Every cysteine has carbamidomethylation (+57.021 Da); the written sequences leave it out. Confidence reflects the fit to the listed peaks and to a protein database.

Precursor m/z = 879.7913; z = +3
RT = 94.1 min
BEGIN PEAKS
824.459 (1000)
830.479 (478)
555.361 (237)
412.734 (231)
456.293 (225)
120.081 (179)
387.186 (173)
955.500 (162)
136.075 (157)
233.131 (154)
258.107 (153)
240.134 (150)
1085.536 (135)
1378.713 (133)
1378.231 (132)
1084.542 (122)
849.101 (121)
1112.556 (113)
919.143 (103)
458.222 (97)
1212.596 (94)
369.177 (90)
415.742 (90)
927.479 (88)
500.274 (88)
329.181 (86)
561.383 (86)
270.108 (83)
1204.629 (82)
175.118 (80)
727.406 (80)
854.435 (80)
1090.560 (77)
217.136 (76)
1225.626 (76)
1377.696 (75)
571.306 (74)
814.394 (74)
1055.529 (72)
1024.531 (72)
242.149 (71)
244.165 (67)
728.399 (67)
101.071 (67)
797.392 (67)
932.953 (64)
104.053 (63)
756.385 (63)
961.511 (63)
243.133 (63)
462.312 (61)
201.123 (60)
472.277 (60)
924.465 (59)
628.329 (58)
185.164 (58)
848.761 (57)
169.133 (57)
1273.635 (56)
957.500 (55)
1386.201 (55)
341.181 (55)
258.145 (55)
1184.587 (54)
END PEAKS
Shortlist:
#1 GSLEIADQLQGLSLQEMPGDVPLAR - very strong
Mods: none; Theoretical neutral mass: 2636.3480 Da; Mass error: +1.6 ppm; Cleavages seen: 17 of 24; Protein's organism: Homo sapiens; Neutral mass: 2636.352 Da; Residues whose order the peaks leave open: G1-L3, D7-Q8, S13-L14, G19-D20, P22-A24
What each peak is:
BEGIN PEAKS
824.459 (1000) y8
830.479 (478) ?
555.361 (237) y5
412.734 (231) y8++
456.293 (225) y4
120.081 (179) ?
387.186 (173) b4
955.500 (162) y9
136.075 (157) ?
233.131 (154) ?
258.107 (153) internal QE
240.134 (150) b3-H2O
1085.536 (135) y10 M+1
1378.713 (133) ?
1378.231 (132) ?
1084.542 (122) y10
849.101 (121) ?
1112.556 (113) b11
919.143 (103) ?
458.222 (97) internal SLQE
1212.596 (94) y11
369.177 (90) b4-H2O
415.742 (90) ?
927.479 (88) b9
500.274 (88) b5
329.181 (86) internal SLQ
561.383 (86) ?
270.108 (83) internal PGD
1204.629 (82) ?
175.118 (80) y1
727.406 (80) y7
854.435 (80) ?
1090.560 (77) ?
217.136 (76) ?
1225.626 (76) b12
1377.696 (75) ?
571.306 (74) b6
814.394 (74) b8
1055.529 (72) b10
1024.531 (72) ?
242.149 (71) internal QL
244.165 (67) ?
728.399 (67) ?
101.071 (67) immonium Q
797.392 (67) ?
932.953 (64) ?
104.053 (63) immonium M
756.385 (63) ?
961.511 (63) ?
243.133 (63) internal LE
462.312 (61) ?
201.123 (60) internal SL
472.277 (60) a5
924.465 (59) ?
628.329 (58) ?
185.164 (58) ?
848.761 (57) ?
169.133 (57) ?
1273.635 (56) ?
957.500 (55) ?
1386.201 (55) ?
341.181 (55) ?
258.145 (55) b3
1184.587 (54) ?
END PEAKS

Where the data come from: The sample is from Homo sapiens. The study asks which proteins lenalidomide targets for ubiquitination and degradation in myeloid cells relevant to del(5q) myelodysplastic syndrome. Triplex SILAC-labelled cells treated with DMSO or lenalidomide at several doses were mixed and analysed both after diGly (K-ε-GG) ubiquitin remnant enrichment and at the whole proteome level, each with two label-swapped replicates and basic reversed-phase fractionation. The sample: extract: whole proteome; method: triplex SILAC (light/medium/heavy), basic reversed-phase fractionation, Q Exactive; silac mix: light lenalidomide 1 uM, medium lenalidomide 10 uM, heavy DMSO; fraction: 13. Proteins were proteolysed with trypsin. Fragmentation was done with HCD.